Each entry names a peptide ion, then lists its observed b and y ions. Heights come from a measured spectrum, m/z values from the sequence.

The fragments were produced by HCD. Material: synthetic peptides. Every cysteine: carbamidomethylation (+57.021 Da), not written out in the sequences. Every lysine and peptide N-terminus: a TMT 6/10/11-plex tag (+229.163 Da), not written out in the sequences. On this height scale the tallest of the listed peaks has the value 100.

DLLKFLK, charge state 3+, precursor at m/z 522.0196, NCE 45
345.197: 100 <b1>
376.276: 61 <y1>
458.281: 65 <b2>
464.815: 17 <b4^2>
489.360: 45 <y2>
497.347: 7 <y4^2>
538.349: 7 <b5^2>
553.889: 8 <y5^2>
571.365: 40 <b3>
610.431: 13 <y6^2>
636.428: 48 <y3>
993.686: 3 <y4>

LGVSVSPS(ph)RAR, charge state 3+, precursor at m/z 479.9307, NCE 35
175.119: 47 <y1>
201.632: 12 <y3^2>
246.156: 7 <y2>
343.254: 14 <b1>
400.276: 22 <b2>
402.257: 3 <y3>
499.344: 37 <b3>
586.376: 100 <b4>
685.445: 28 <b5>
772.477: 16 <b6>

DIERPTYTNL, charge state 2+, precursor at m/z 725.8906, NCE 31
345.197: 67 <b1>
587.324: 33 <b3>
660.343: 100 <b9^2>
1106.584: 33 <y9>